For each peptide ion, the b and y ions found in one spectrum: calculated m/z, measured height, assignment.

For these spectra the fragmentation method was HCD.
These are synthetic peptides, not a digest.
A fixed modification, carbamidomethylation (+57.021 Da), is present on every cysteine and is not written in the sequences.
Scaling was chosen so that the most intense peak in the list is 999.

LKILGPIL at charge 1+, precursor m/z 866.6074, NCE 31
242.186 641 b2
342.239 801 y3
355.270 999 b3
399.260 666 y4
468.354 518 b4
512.344 765 y5
525.376 876 b5
622.429 234 b6
625.428 296 y6
735.513 740 b7
753.523 247 y7

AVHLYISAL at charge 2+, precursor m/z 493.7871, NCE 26
132.102 999 y1
203.139 430 y2
290.171 100 y3
308.172 190 b3
349.205 20 b6++
392.721 60 b7++
421.256 390 b4
428.240 40 b8++
584.319 529 b5
697.403 559 b6
784.435 470 b7
855.472 320 b8

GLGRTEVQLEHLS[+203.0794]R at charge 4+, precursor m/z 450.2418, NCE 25
171.113 100 b2
357.201 20 b7++
358.190 20 y4++
479.254 10 y6++
543.283 999 y7++
578.314 30 y3
592.817 20 y8++
614.326 60 b6
713.394 759 b7
715.373 30 y4
844.416 10 y5

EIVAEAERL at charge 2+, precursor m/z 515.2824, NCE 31
132.102 50 y1
243.134 320 b2
288.203 70 y2
342.202 50 b3
344.685 20 y6++
394.219 20 y7++
417.246 70 y3
488.283 400 y4
617.325 539 y5
688.362 999 y6
787.431 899 y7

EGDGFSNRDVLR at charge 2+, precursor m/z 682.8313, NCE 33
175.119 250 y1
288.203 40 y2
359.120 10 b4
386.725 10 y6++
387.271 270 y3
430.241 10 y7++
502.298 50 y4
503.775 10 y8++
532.286 999 y9++
589.799 30 y10++
618.310 210 y11++
863.364 10 b8
978.391 140 b9
1077.460 30 b10
1190.544 60 b11